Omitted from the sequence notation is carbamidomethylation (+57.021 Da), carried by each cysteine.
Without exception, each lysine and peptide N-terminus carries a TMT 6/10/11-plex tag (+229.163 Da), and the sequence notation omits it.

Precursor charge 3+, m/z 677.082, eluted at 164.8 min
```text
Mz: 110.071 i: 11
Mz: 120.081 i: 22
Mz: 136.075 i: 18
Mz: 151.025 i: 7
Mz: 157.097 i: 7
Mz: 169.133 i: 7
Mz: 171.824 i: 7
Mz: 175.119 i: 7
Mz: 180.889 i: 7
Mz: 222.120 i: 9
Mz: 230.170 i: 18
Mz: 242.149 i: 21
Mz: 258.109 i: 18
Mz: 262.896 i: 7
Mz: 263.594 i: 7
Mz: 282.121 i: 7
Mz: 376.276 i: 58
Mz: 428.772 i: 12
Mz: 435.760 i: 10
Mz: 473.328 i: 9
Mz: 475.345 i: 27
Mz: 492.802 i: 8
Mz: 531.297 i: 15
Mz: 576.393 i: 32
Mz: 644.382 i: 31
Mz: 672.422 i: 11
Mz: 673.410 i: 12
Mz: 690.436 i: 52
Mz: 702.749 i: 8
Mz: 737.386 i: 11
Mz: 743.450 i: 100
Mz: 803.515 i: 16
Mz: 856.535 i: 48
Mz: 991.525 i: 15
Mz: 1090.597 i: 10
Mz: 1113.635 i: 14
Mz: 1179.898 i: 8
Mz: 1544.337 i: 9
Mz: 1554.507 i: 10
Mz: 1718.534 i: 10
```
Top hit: SVDLVIQELINTVK - 99%
Calculated monoisotopic mass: 2028.2236 Da
Share of listed intensity explained: 66%
Backbone bonds with an ion: 10 of 13
Source protein: dynamin GTPase (DNM3, A0ABI7WCV6)
Observed mass: 2028.224 Da
Explained peaks: 376.276 = y1; 475.345 = y2; 576.393 = y3; 690.436 = y4; 803.515 = y5; 531.297 = b3; 644.382 = b4; 743.450 = b5; 856.535 = b6; 1113.635 = b8; 672.422 = y4-18; 673.410 = y4-17; 242.149 = int. IQ; 258.109 = int. QE; 230.170 = cleaved tag

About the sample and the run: The sample under study is from Felis catus. Recorded for this sample: material: kidney medulla. The digestion used trypsin. The instrument was Orbitrap Fusion Lumos.